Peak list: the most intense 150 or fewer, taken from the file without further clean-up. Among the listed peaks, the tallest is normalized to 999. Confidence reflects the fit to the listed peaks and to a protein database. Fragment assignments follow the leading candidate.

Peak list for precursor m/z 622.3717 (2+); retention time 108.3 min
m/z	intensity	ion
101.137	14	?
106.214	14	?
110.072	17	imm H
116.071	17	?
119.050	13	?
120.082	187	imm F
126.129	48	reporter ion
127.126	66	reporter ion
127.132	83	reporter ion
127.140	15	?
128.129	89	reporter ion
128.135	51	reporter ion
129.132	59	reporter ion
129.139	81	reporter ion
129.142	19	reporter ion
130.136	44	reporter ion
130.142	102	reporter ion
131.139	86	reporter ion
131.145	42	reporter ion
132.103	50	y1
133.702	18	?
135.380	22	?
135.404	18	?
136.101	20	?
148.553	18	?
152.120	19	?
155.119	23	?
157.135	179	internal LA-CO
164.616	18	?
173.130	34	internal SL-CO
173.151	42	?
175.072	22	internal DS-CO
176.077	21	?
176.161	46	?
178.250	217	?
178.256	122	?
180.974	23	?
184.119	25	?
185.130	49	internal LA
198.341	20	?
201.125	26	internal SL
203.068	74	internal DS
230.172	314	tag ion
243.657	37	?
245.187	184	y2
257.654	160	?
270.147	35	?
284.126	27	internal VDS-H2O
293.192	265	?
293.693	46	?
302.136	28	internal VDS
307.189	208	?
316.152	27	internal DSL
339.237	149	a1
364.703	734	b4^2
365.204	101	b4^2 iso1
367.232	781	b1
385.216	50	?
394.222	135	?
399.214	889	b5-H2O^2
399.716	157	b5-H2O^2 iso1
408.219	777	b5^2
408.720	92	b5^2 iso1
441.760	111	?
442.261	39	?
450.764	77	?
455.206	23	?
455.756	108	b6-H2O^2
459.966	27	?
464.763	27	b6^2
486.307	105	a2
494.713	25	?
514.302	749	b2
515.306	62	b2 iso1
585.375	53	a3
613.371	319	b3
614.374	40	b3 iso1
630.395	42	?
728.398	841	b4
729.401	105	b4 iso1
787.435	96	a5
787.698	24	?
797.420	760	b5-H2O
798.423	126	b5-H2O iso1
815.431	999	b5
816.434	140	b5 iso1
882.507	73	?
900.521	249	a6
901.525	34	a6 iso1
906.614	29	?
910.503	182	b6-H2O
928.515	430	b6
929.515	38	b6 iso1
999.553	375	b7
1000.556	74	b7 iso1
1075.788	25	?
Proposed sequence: (+229.16)-HFVDSLALL
Confidence: near certain, 99%
Formula: C56[13C]4H95N12[15N]O15
Theoretical neutral mass: 1242.7175 Da
Precursor error: +9.1 ppm
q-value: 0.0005
Protein: Ribosomal RNA small subunit methyltransferase G (rsmG, Q24MA0)
Taxon: Desulfitobacterium hafniense
Peptide ends: one end was not made by the enzyme
Order not shown by the fragments: none

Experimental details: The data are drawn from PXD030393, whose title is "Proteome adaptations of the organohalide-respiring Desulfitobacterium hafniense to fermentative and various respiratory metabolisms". The sample comes from Desulfitobacterium hafniense DCB-2. The protease here was trypsin. These are HCD spectra acquired on Orbitrap Fusion Lumos.